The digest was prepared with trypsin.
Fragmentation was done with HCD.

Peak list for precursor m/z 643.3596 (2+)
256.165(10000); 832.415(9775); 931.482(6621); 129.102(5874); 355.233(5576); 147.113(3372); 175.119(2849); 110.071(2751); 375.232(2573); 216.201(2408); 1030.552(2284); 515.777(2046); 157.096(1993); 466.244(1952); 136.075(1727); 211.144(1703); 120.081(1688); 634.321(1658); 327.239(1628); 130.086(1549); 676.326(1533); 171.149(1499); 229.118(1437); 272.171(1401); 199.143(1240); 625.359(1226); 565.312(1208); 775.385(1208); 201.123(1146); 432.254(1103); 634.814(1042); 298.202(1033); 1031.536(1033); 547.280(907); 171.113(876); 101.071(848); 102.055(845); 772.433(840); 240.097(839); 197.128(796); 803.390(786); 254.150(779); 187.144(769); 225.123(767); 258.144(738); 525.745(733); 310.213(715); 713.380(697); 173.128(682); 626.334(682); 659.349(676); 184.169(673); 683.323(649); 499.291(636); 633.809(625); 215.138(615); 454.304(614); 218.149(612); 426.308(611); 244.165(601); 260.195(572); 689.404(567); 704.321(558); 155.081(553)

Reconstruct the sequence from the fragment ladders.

The precursor at m/z 643.3596, charge 2+, has a neutral mass of 1284.705 Da.

The y series goes from the C-terminus, and its starting value is water plus a proton (19.018):
y1 147.113: +128.095 = K
y3 432.254: +285.141 = a gap consistent with E + R, or V + W
y4 547.280: +115.026 = D
y5 676.326: +129.046 = E
y6 775.385: +99.059 = V
y7 832.415: +57.030 = G
y8 931.482: +99.067 = V
y9 1030.552: +99.070 = V
Subtract the last y ion from the whole peptide (MH+): 255.16 = a gap consistent with R + V

b ladder, read from the N-terminal end, beginning with a proton (1.007):
b 157.096: +156.089 = a gap consistent with R, or G + V
b 256.165: +99.069 = V
b 355.233: +99.068 = V
b 454.304: +99.071 = V

Together the steps give {156.089}VVVGVED{285.141}K, with each open stretch written as its mass.

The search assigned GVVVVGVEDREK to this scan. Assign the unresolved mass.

156.089 Da is GV, whose residues add up to 156.090.
285.141 Da is RE, whose residues add up to 285.144.
Peptide mass: 1284.704 Da (calculated).

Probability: 99%
Peaks accounted for:
102.055 → imm E
129.102 → a2
130.086 → y1-NH3
147.113 → y1
157.096 → b2
171.149 → int(VV-CO)
199.143 → int(VV)
201.123 → int(VE-CO)
229.118 → int(VE)
256.165 → b3
258.144 → y2-H2O
327.239 → a4
355.233 → b4
426.308 → a5
432.254 → y3
454.304 → b5
466.244 → y8++
515.777 → y9++
547.280 → y4
565.312 → y10++
676.326 → y5
775.385 → y6
832.415 → y7
931.482 → y8
1030.552 → y9